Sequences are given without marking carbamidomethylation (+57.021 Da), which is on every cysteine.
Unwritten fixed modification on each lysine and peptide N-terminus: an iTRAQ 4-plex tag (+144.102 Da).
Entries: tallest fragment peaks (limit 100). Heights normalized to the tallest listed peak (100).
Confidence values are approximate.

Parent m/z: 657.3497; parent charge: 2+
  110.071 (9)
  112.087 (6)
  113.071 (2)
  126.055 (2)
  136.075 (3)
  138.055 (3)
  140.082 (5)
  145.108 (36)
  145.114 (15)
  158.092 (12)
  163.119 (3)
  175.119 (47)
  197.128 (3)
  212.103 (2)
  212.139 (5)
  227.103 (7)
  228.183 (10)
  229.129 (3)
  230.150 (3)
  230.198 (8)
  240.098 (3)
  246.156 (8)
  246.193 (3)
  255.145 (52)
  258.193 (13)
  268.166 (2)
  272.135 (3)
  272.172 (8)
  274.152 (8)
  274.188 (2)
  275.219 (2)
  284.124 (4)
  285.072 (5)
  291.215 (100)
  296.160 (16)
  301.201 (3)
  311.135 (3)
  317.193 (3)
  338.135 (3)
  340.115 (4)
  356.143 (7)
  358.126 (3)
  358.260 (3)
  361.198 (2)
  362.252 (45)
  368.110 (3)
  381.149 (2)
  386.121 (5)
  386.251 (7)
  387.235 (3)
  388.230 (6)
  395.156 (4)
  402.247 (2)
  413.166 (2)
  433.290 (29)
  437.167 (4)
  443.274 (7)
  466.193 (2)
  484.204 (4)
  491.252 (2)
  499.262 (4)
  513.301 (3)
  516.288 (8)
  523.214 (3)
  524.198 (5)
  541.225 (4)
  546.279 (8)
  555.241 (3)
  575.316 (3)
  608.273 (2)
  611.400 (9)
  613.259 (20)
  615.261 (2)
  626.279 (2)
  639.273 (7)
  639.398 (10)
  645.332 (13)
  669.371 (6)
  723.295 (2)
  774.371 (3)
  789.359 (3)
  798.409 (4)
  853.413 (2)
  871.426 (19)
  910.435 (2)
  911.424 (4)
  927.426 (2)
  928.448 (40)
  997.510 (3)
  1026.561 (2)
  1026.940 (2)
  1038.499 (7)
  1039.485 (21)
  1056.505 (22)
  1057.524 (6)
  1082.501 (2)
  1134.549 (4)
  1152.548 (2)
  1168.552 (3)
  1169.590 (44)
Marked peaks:
| m/z | ion |
|---|---|
| 175.119 | y1 |
| 246.156 | y2 |
| 317.193 | y3 |
| 388.230 | y4 |
| 516.288 | y5 |
| 645.332 | y6 |
| 774.371 | y7 |
| 871.426 | y8 |
| 928.448 | y9 |
| 1056.505 | y10 |
| 258.193 | b1 |
| 386.251 | b2 |
| 443.274 | b3 |
| 669.371 | b5 |
| 798.409 | b6 |
| 997.510 | b8 |
| 158.092 | y1-NH3 |
| 229.129 | y2-NH3 |
| 499.262 | y5-NH3 |
| 853.413 | y8-H2O |
| 910.435 | y9-H2O |
| 911.424 | y9-NH3 |
| 1038.499 | y10-H2O |
| 1039.485 | y10-NH3 |
| 230.198 | a1 |
| 358.260 | a2 |
| 284.124 | int(GPE) |
| 338.135 | int(PEE-H2O) |
| 356.143 | int(PEE) |
| 413.166 | int(GPEE) |
| 484.204 | int(PEEQ) |
| 555.241 | int(PEEQA) |
| 626.279 | int(PEEQAA) |
| 112.087 | Imm-R-NH3 |
| 145.108 | tag ion |
Proposed peptide: LQGPEEQAAAR
How sure: firm, 99%
Modified residues: only the fixed ones | Molecular formula: C52[13C]3H92N17[15N]O19 | Calculated mass: 1312.6857 Da | Precursor error: -0.7 ppm | From protein: Protein OS-9 (Os9, Q8K2C7) | Location: 313-323 | Species: Mus musculus

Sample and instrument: Derived from Mus musculus. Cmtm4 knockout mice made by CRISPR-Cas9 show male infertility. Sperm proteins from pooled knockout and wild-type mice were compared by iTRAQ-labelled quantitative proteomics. The sample: material: sperm; itraq mix: Cmtm4 knockout and wild type. Digestion: trypsin. Instrument for these spectra: Q Exactive.